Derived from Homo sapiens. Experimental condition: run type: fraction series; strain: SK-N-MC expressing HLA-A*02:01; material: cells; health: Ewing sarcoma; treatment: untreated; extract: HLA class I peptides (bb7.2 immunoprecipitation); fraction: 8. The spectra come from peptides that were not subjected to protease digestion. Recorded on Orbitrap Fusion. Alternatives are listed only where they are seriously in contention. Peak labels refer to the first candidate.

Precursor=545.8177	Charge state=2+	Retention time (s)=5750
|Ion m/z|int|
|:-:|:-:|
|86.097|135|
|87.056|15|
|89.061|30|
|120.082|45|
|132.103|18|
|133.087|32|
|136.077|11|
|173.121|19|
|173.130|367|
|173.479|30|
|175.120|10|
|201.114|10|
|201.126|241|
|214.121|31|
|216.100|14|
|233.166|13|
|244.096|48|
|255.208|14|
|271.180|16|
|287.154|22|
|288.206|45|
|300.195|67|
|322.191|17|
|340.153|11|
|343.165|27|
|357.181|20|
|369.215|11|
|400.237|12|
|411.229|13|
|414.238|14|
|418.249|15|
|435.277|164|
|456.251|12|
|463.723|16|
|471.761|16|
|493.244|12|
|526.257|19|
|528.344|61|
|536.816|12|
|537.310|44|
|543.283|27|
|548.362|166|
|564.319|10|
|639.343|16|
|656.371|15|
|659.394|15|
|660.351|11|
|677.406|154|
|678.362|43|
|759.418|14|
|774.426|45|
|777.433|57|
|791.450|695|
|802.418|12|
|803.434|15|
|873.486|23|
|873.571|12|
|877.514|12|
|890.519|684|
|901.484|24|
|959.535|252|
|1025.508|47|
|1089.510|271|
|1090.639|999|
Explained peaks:
m/z 132.103: y1+ +L
m/z 288.206: y2+ +R
m/z 435.277: y3+ +F
m/z 548.362: y4+ +I
m/z 677.406: y5+ +E
m/z 791.450: y6+ +N
m/z 890.519: y7+ +V
m/z 201.126: b2+ +SL
m/z 300.195: b3+ +V
m/z 414.238: b4+ +N
m/z 543.283: b5+ +E
m/z 656.371: b6+ +I
m/z 803.434: b7+ +F
m/z 959.535: b8+ +R
m/z 271.180: y2-NH3+
m/z 418.249: y3-NH3+
m/z 659.394: y5-H2O+
m/z 774.426: y6-NH3+
m/z 873.486: y7-NH3+
m/z 526.257: b5-NH3+
m/z 639.343: b6-NH3+
m/z 471.761: b8-NH3++
m/z 173.130: a2+
m/z 536.816: prec-H2O++
m/z 537.310: prec-NH3++
m/z 1090.639: prec+
m/z 214.121: VN internal
m/z 216.100: NE-CO internal
m/z 244.096: NE internal
m/z 343.165: VNE internal
m/z 357.181: NEI internal
m/z 456.251: LVNE internal
m/z 86.097: L/I immonium
m/z 87.056: N immonium
m/z 120.082: F immonium
Interpretation: SLVNEIFRL
Confidence: secure
Alternative assignments: n/a
PTMs: none
Formula: C50H83N13O14
Calculated mass: 1089.6182 Da
Mass error: +2.4 ppm
Intensity explained: 84%
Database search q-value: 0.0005
Source protein: Mitochondrial inner membrane protease ATP23 homolog (ATP23, Q9Y6H3)
Species: Homo sapiens